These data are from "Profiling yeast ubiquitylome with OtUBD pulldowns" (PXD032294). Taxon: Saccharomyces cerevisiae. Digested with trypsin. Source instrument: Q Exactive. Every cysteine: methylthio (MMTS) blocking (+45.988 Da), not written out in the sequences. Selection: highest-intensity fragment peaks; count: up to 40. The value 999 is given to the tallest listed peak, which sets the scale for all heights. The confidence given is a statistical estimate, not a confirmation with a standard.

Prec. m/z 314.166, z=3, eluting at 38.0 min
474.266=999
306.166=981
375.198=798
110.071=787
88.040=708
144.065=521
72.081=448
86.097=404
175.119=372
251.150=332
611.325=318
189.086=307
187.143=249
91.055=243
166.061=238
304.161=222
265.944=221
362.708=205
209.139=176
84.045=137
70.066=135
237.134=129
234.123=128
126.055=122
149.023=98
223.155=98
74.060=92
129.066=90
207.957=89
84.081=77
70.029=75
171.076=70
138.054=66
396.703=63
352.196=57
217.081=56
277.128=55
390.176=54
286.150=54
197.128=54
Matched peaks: {"175.12": "y(1) +R", "304.16": "y(2) +E", "375.20": "y(3) +A", "474.27": "y(4) +V", "611.33": "y(5) +H", "306.17": "y(5) 2+", "362.71": "y(6) 2+ +I", "217.08": "b(2) +DT", "286.15": "y(2)-H2O", "88.04": "a(1)", "189.09": "a(2)", "209.14": "int(HV-CO)", "223.16": "int(IH-CO)", "237.13": "int(HV)", "251.15": "int(IH)", "352.20": "int(TIH)", "72.08": "imm V", "74.06": "imm T", "84.05": "imm E-H2O", "86.10": "imm L/I", "110.07": "imm H"}
Top hit: DTIHVAER
Conf.: 0.99
Not ruled out: none in contention
Bonds covered: 6 of 7
Protein match: Inorganic phosphate transporter PHO84 (PHO84, P25297)
Position in protein: 7-14
Precursor neutral mass: 939.476 Da